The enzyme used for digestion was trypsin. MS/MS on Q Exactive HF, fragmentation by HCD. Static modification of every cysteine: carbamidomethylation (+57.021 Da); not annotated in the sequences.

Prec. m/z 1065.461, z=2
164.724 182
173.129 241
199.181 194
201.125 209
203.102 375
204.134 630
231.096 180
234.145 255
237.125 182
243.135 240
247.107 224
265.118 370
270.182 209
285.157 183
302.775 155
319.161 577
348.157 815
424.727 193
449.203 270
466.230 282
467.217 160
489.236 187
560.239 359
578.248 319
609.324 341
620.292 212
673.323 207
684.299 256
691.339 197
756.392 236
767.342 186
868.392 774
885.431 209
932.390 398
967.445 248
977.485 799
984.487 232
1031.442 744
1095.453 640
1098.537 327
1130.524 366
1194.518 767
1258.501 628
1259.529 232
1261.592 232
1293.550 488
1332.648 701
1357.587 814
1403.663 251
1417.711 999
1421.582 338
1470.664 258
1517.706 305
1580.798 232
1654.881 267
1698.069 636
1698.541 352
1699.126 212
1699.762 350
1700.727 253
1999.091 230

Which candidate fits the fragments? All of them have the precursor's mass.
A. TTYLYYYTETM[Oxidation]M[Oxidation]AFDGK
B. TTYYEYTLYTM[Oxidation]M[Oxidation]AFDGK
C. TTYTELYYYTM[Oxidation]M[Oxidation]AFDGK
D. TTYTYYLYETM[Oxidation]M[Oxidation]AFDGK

C: TTYTELYYYTM[Oxidation]M[Oxidation]AFDGK.

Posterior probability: 99%
Marked peaks:
ion	m/z
y_2	204.13
y_3	319.16
y_4	466.23
y_6	684.30
y_8	932.39
y_9	1095.45
y_10	1258.50
y_11	1421.58
b_2	203.10
b_4	467.22
y_7-64	767.34
y_8-64	868.39
y_10-64	1194.52
y_12-64	1470.66
b_3-18	348.16
b_4-18	449.20
b_5-18	578.25
b_6-18	691.34
Probable second peptide in the scan: SLIGNENAAYNVEFFLDSK, 2+, precursor 1066.02. Ions: b_2 201.13, y_2 234.15, y_5 609.32, y_6 756.39, y_7 885.43, y_11 1332.65